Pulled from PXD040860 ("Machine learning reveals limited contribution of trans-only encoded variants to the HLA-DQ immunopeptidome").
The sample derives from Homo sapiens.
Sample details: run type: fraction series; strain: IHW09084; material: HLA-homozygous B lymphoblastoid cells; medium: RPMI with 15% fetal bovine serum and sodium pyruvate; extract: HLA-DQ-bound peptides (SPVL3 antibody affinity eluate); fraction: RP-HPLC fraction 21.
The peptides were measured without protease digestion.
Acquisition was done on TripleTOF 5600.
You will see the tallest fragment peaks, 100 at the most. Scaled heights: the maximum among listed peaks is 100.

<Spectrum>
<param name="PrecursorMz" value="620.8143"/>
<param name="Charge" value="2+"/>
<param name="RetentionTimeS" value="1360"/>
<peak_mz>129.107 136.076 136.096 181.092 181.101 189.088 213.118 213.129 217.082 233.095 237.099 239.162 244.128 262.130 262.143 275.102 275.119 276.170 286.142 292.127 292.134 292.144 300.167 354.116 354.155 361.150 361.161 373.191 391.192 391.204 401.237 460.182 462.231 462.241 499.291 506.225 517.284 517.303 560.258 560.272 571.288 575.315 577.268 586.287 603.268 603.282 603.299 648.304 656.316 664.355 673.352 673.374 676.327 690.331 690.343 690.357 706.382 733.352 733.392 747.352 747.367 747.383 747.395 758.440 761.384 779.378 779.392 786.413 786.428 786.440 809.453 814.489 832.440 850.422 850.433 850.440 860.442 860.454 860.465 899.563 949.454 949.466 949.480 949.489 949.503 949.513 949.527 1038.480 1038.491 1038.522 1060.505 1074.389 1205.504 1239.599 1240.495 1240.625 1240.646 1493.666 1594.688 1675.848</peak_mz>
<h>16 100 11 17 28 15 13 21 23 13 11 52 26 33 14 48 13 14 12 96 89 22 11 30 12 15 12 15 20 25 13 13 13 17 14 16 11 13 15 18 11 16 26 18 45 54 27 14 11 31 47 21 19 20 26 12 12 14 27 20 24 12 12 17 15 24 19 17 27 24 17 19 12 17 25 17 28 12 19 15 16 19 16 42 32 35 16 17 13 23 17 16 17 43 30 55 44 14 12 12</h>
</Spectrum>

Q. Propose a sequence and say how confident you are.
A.
- YQVADFKDALA 0.99

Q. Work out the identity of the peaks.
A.
136.076 → imm Y
292.127 → b2
1240.625 → precursor
275.102 → b2-NH3
949.503 → y9
664.355 → y6
577.268 → b5
850.433 → y8
391.192 → b3
779.392 → y7
949.454 → b8-H2O
506.225 → internal-DFKD
373.191 → b3-H2O
761.384 → y7-H2O
499.291 → y5-H2O
517.303 → y5
462.231 → b4
1038.491 → b9
286.142 → internal-VAD

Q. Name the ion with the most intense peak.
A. The signal at m/z 136.076 is annotated imm Y: the immonium ion of tyrosine.

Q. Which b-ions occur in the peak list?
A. b2, b3, b4, b5 and b9.

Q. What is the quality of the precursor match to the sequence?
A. The error is +0.4 ppm relative to the theoretical m/z of 620.8141.